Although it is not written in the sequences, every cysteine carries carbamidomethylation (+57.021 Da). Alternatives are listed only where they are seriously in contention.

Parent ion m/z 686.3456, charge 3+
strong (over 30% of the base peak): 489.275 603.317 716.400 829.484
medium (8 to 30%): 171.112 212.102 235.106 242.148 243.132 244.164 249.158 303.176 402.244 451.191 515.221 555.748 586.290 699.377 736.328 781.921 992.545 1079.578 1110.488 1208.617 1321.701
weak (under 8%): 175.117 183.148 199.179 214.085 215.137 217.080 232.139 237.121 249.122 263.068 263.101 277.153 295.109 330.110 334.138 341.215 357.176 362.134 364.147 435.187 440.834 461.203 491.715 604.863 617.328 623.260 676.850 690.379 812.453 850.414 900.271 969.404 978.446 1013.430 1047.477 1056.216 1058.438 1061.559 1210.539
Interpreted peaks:
175.117,y1 +R
232.139,y2 +G
303.176,y3 +A
402.244,y4 +V
489.275,y5 +S
603.317,y6 +N
716.400,y7 +L
829.484,y8 +I
992.545,y9 +Y
1079.578,y10 +S
1208.617,y11 +E
1321.701,y12 +L
171.112,b2 +GI
242.148,b3 +A
736.328,b7
978.446,b9 +LE
586.290,y6-NH3
699.377,y7-NH3
812.453,y8-NH3
1061.559,y10-H2O
1047.477,b10-H2O
1210.539,b11-H2O
215.137,int(LE-CO)
217.080,int(DT)
235.106,int(FD-CO)
243.132,int(LE)
249.158,int(YI-CO)
263.101,int(FD)
277.153,int(YI)
334.138,int(AFD)
341.215,int(ILN)
364.147,int(FDT)
435.187,int(AFDT)
461.203,int(DTML)
Possible identities:
1. GIAFDTMLESYILNSVAGR (99%)
Monoisotopic mass: 2056.0299 Da; Error: -7.3 ppm; Share of listed intensity explained: 72%; Backbone bonds with an ion: 14 of 18; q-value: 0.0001; Neutral mass: 2056.015 Da

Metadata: The protease here was trypsin. These are HCD spectra acquired on Orbitrap Fusion Lumos.